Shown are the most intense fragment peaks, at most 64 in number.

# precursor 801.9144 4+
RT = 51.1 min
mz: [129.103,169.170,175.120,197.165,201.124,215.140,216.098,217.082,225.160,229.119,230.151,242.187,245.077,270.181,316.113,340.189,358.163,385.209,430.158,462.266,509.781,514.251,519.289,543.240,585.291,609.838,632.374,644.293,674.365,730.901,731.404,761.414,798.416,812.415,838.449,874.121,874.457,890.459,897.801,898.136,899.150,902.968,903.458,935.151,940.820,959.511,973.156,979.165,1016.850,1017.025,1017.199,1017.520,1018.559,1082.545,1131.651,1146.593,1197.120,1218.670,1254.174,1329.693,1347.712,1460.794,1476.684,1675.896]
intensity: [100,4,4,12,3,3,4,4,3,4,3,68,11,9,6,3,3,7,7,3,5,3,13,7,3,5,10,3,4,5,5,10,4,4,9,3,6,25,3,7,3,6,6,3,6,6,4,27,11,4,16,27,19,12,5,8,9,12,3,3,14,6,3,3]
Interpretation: (cam)-VIDEANLTKMDLESQIESLKEELGSLSR
Conf.: good, 85%
Other possibilities: n/a
Molecular formula: C135H230N36O51S
Matched intensity: 84%
Bond coverage: 22 of 27
Protein: Phakinin (BFSP2, Q13515)
Location: 212-239
Precursor neutral mass: 3203.628 Da
Annotation: 129.10 is a1+, 175.12 is y1+, 201.12 is int SL, 215.14 is int LT, 216.10 is int SQ, 217.08 is int ES, 229.12 is int ID, 230.15 is int TK, 242.19 is a2+, 245.08 is int DE, 270.18 is b2+, 316.11 is int DEA, 340.19 is y9+++, 358.16 is int IDE, 385.21 is b3+, 430.16 is int DEAN, 462.27 is y4+, 509.78 is y9++, 514.25 is b4+, 519.29 is y5+, 585.29 is b5+, 609.84 is y11++, 632.37 is y6+, 674.37 is y12++, 730.90 is y13++, 731.40 is y13++ iso1, 761.41 is y7+, 798.42 is y21+++, 812.42 is b7+, 838.45 is y15++, 874.12 is y23+++, 874.46 is y23+++ iso1, 890.46 is y8+, 897.80 is y24+++, 898.14 is y24+++ iso1, 902.97 is y16++, 940.82 is y25+++, 959.51 is y17++, 979.17 is y26+++, 1016.85 is y27+++, 1017.03 is y18++, 1018.56 is y9+, 1082.55 is y19++, 1146.59 is y20++, 1197.12 is y21++, 1218.67 is y11+, 1329.69 is y12-H2O+, 1347.71 is y12+, 1460.79 is y13+, 1675.90 is y15+

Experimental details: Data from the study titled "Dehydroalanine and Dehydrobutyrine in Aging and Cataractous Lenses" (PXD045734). The sample analysed here came from Homo sapiens. Digested with trypsin. MS/MS on Q Exactive, fragmentation by HCD.